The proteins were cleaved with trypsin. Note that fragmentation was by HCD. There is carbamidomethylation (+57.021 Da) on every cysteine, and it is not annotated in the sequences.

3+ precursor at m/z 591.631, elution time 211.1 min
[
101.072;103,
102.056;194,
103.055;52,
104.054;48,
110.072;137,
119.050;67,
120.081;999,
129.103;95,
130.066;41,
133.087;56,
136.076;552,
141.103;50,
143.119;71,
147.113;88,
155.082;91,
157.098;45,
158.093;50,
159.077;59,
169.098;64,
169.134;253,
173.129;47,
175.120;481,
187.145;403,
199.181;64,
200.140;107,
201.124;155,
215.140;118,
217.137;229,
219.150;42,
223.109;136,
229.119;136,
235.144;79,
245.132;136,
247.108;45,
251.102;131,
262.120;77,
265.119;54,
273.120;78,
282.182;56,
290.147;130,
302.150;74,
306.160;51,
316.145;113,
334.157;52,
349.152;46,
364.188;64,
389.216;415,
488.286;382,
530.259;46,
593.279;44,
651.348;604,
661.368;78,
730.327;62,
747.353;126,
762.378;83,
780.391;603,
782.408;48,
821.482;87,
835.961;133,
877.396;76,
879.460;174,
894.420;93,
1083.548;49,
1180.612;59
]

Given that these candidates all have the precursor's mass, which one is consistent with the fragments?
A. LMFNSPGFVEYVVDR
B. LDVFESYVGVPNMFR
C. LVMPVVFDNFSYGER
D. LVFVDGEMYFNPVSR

Candidate A, LMFNSPGFVEYVVDR. Count of matched b and y ions: 13 for A, 2 for B, 1 for C and 1 for D.

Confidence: very high, 99%
Interpreted peaks:
immonium F: 120.08
y5: 651.35
y6: 780.39
immonium Y: 136.08
y1: 175.12
y3: 389.22
y4: 488.29
a2: 217.14
immonium E: 102.06
y7: 879.46
internal VE-CO: 201.12
internal VE: 229.12
b2: 245.13
y2: 290.15
b7: 747.35
b8: 894.42
internal PG: 155.08
y6-H2O: 762.38
y2-NH3: 273.12
internal FN: 262.12
b8-NH3: 877.40
internal PGF: 302.15
b7-NH3: 730.33
y10: 1180.61
y1-NH3: 158.09
y9: 1083.55
immonium M: 104.05
internal FNS: 349.15
internal PGFVE: 530.26
b5: 593.28